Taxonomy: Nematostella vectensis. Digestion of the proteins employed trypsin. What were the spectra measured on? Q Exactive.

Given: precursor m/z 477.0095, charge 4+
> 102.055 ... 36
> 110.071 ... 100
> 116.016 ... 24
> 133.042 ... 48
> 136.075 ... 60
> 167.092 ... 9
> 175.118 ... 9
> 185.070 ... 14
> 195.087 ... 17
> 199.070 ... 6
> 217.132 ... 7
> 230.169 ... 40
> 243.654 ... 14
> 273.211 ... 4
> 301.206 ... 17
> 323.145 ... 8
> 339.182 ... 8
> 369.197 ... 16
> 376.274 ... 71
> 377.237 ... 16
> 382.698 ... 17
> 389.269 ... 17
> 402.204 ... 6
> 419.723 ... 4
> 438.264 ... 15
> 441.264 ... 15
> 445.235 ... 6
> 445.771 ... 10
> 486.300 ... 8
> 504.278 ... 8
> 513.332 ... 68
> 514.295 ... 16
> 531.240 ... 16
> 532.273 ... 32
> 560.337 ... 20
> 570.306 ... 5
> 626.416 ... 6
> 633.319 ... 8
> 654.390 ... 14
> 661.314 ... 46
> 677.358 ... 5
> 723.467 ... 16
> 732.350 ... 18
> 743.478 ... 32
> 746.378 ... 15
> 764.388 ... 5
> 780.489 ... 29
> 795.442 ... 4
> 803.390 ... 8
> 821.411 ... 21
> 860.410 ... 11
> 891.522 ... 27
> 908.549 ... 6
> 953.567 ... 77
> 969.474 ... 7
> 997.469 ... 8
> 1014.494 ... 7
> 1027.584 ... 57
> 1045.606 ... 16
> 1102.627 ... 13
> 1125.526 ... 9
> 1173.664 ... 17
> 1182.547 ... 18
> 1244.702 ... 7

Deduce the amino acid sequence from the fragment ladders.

Precursor record: m/z 477.0095 | charge 4+ | neutral mass 1904.009 Da.

Take water plus a proton (19.018) as the start and read the y series from the C-terminus:
y1 376.274: +357.256 = K(+229.16)
y2 513.332: +137.058 = H
y3 626.416: +113.084 = L/I
y4 723.467: +97.051 = P
y5 780.489: +57.022 = G
y6 908.549: +128.060 = Q
y7 1045.606: +137.057 = H
y8 1102.627: +57.021 = G
y9 1173.664: +71.037 = A
y10 1244.702: +71.038 = A
Between the last y ion and the whole peptide (MH+): 660.31 = residues not identified by this step

Stepping through the b ions from the N-terminus, beginning from a proton (1.007):
b1 301.206: +300.199 = A with the terminal +229.16
b3 532.273: +231.067 = a gap that may be A + C(+57.02) (this step gives no order)
b4 661.314: +129.041 = E
b5 732.350: +71.036 = A
b6 803.390: +71.040 = A
b7 860.410: +57.020 = G
b8 997.469: +137.059 = H
b9 1125.526: +128.057 = Q
b10 1182.547: +57.021 = G

Combined: (+229.16)-A<231.067>EAAGHQGPLHK(+229.16). These steps give only the mass of each gap. Mass does not tell L from I, so L stands for either.

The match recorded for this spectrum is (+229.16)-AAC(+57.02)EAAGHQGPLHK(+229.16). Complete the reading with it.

The gap of 231.067 is AC(+57.02), calculated 231.068.
The peptide's calculated mass is 1904.009 Da.

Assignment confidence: very strong, 99%
Annotated peaks:
102.055,immonium E
110.071,immonium H
133.042,immonium C(cam)
167.092,int. GH-CO
195.087,int. GH
230.169,cleaved tag
273.211,a(1)
301.206,b(1)
323.145,int. GHQ
376.274,y(1)
504.278,a(3)
513.332,y(2)
532.273,b(3)
626.416,y(3)
633.319,a(4)
661.314,b(4)
723.467,y(4)
732.350,b(5)
780.489,y(5)
803.390,b(6)
860.410,b(7)
891.522,y(6)-NH3
908.549,y(6)
969.474,a(8)
997.469,b(8)
1045.606,y(7)
1102.627,y(8)
1125.526,b(9)
1173.664,y(9)
1182.547,b(10)
1244.702,y(10)